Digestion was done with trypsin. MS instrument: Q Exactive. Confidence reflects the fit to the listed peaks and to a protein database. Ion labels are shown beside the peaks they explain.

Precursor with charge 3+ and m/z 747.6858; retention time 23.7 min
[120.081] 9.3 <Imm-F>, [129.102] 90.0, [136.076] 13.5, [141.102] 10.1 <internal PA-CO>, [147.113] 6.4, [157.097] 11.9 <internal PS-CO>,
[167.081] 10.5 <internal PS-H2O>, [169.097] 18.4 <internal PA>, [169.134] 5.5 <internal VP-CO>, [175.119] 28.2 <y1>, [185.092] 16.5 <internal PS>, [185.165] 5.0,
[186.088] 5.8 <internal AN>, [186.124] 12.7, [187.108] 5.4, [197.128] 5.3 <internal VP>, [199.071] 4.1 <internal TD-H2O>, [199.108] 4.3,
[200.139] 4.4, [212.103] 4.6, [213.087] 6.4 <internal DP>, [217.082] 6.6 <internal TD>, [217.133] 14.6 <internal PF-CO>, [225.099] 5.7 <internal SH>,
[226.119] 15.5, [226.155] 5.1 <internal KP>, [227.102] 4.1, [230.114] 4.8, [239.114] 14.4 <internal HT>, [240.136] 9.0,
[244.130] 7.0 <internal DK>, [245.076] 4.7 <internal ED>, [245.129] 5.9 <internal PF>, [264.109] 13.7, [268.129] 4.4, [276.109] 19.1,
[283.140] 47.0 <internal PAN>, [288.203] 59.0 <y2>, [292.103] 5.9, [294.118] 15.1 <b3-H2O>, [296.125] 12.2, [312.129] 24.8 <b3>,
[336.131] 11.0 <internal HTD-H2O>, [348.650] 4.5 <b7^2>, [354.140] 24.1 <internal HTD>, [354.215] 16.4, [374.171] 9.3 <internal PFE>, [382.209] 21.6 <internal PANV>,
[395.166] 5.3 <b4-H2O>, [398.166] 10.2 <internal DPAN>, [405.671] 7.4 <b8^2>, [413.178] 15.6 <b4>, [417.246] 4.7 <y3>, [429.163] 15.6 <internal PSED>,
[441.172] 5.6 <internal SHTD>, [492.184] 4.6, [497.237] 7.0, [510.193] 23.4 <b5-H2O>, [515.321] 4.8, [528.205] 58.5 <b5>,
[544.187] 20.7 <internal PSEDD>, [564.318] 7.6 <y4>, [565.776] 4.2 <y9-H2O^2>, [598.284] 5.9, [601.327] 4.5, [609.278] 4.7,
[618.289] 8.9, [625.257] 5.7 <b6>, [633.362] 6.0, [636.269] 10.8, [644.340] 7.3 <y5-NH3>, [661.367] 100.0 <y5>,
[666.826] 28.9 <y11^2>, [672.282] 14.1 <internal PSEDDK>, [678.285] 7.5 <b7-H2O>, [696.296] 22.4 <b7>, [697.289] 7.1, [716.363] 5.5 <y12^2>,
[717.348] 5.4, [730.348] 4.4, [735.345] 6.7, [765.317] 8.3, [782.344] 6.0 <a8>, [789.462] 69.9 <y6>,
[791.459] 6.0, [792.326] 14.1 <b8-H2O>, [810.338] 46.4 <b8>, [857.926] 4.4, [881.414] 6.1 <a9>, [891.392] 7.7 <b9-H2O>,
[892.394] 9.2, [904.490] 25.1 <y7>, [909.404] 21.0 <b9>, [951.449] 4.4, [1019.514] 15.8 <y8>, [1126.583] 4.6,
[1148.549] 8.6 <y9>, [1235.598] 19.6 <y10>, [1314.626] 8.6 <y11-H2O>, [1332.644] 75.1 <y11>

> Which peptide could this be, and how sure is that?
SSHTDPANVPSEDDKPFEIR
Confidence: high

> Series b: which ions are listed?
b3, b4, b5, b6, b7, b8 and b9.

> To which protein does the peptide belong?
Pyruvate dehydrogenase E1 component subunit alpha (AA0117_g2173, A0A4Q4NRE2, Alternaria alternata), residues 37 to 56 (not unique: other genes encoding it, 1).